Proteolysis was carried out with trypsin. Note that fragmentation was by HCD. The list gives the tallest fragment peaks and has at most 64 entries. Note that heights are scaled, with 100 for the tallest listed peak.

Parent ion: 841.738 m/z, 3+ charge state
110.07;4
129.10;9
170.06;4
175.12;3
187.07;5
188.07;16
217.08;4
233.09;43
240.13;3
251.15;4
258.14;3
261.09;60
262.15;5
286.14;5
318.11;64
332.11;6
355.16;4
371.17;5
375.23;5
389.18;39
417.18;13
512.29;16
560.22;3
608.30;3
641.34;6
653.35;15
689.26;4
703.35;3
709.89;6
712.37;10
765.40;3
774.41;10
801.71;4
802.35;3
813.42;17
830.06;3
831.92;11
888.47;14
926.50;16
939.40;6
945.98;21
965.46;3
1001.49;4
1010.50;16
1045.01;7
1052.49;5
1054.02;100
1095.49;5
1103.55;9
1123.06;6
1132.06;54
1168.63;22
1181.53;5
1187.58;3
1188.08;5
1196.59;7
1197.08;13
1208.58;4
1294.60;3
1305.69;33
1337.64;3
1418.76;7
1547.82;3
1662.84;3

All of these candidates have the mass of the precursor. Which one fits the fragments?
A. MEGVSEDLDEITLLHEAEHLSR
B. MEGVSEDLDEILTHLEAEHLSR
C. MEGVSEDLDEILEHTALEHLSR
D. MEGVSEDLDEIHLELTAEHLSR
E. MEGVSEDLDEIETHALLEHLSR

Which one? D, MEGVSEDLDEIHLELTAEHLSR.

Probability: 0.99
Fragment matches:
- 175.12: y1
- 262.15: y2
- 375.23: y3
- 512.29: y4
- 641.34: y5
- 712.37: y6
- 813.42: y7
- 926.50: y8
- 1168.63: y10
- 1305.69: y11
- 653.35: y11(2+)
- 1418.76: y12
- 709.89: y12(2+)
- 1547.82: y13
- 774.41: y13(2+)
- 1662.84: y14
- 831.92: y14(2+)
- 888.47: y15(2+)
- 945.98: y16(2+)
- 1010.50: y17(2+)
- 1054.02: y18(2+)
- 1103.55: y19(2+)
- 1132.06: y20(2+)
- 1196.59: y21(2+)
- 261.09: b2
- 318.11: b3
- 417.18: b4
- 765.40: y13-18(2+)
- 1001.49: y17-18(2+)
- 1045.01: y18-18(2+)
- 1123.06: y20-18(2+)
- 1187.58: y21-18(2+)
- 233.09: a2
- 389.18: a4
- 187.07: internal-EG
- 217.08: internal-SE
- 251.15: internal-IH
- 286.14: internal-EGV
- 332.11: internal-SED
- 110.07: imm H
- 1188.08: y21-18(2+) isotope
- 1197.08: y21(2+) isotope